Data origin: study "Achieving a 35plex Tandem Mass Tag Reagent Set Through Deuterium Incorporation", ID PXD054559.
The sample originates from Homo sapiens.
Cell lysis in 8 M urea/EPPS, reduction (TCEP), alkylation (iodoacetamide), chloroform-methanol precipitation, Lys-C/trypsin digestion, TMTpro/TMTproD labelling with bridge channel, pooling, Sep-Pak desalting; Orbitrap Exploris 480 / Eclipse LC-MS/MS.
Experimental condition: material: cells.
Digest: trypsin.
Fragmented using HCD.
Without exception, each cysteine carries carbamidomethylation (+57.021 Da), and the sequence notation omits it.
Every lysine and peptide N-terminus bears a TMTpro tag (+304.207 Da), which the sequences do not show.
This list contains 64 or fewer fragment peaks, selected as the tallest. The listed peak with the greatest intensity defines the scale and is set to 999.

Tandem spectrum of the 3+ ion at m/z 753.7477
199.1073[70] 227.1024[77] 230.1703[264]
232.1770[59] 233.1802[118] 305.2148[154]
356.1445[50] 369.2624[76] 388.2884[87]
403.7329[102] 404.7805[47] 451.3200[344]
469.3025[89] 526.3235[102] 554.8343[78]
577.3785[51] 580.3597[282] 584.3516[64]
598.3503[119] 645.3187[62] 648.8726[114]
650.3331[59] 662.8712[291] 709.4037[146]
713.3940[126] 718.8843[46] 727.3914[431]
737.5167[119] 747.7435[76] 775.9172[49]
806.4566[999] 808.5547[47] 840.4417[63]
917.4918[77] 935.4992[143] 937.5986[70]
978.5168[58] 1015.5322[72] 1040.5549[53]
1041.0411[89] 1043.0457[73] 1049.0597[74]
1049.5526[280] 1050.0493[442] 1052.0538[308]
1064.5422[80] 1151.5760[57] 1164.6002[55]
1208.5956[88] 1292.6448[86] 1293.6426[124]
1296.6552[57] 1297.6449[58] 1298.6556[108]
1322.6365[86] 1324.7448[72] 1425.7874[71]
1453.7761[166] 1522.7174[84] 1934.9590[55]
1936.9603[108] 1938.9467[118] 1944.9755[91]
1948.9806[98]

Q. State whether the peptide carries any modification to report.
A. No, none to report.

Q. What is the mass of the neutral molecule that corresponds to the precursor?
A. Taking the proton mass 1.00728 off the m/z and then multiplying by 3 gives 2258.221 Da.

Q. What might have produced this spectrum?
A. KAENGSEEPEEK (prob. 0.99)

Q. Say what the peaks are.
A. internal EP-CO at 199.1073, internal EP at 227.1024, cleaved tag at 305.2148, internal EEP at 356.1445, b1++ at 369.2624, y4++ at 403.7329, b2++ at 404.7805, y1 at 451.3200, b3++ at 469.3025, b4++ at 526.3235, b5++ at 554.8343, y2 at 580.3597, b6++ at 598.3503, b7++ at 662.8712, y3 at 709.4037, b8-NH3++ at 718.8843, b8++ at 727.3914, b1 at 737.5167, precursor-H2O+++ at 747.7435, b9++ at 775.9172, y4 at 806.4566, b2 at 808.5547, b10++ at 840.4417, y5-H2O at 917.4918, y5 at 935.4992, b3 at 937.5986, y6 at 1064.5422, y7 at 1151.5760, y8 at 1208.5956, y9 at 1322.6365, b7 at 1324.7448, a8 at 1425.7874, b8 at 1453.7761, y11 at 1522.7174

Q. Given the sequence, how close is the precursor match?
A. Theory gives m/z 753.7477; the error is then 0.0 ppm.